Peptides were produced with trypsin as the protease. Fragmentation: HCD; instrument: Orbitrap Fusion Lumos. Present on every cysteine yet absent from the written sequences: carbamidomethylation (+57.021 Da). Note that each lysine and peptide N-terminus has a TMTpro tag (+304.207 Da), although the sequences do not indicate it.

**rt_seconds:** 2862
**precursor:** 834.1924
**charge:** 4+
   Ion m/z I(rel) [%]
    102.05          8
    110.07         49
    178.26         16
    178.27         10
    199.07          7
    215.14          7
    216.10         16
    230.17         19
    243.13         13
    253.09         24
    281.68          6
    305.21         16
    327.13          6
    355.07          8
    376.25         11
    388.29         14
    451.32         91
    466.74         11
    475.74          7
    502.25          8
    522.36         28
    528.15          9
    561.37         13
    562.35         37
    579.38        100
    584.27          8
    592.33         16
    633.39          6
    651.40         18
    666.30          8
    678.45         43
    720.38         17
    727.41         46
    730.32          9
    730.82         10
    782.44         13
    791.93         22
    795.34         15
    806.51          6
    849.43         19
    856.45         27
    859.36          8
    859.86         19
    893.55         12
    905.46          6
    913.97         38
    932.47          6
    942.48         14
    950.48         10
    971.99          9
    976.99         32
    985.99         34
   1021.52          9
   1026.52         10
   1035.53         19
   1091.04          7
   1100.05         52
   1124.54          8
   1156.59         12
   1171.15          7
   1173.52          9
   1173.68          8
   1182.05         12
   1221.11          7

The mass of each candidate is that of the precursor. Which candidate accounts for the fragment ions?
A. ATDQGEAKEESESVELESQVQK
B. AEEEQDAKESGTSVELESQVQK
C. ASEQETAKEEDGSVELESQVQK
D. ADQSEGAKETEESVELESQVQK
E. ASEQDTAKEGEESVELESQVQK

Select C (ASEQETAKEEDGSVELESQVQK). Counting the matched b and y ions gives 14 for A, 12 for B, 21 for C, 13 for D and 14 for E.

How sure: 99%
Matched peaks:
m/z 579.38: y2
m/z 451.32: y1
m/z 1100.05: b15^2+
m/z 727.41: b8^2+
m/z 678.45: y3
m/z 913.97: b11^2+
m/z 562.35: y2-NH3
m/z 985.99: b13^2+
m/z 976.99: b13-H2O^2+
m/z 856.45: b10^2+
m/z 791.93: b9^2+
m/z 849.43: b5
m/z 1035.53: b14^2+
m/z 720.38: b4
m/z 216.10: int. SQ
m/z 592.33: b3
m/z 305.21: tag ion
m/z 942.48: b12^2+
m/z 561.37: y2-H2O
m/z 243.13: int. EL
m/z 1156.59: b16^2+
m/z 893.55: y5
m/z 376.25: b1
m/z 1026.52: b14-H2O^2+
m/z 950.48: b6
m/z 1021.52: b7
m/z 102.05: immonium E
m/z 1091.04: b15-H2O^2+
m/z 1221.11: b17^2+
m/z 215.14: int. EL-CO
m/z 806.51: y4
m/z 281.68: y2-NH3^2+
m/z 932.47: b6-H2O
m/z 633.39: int. AKE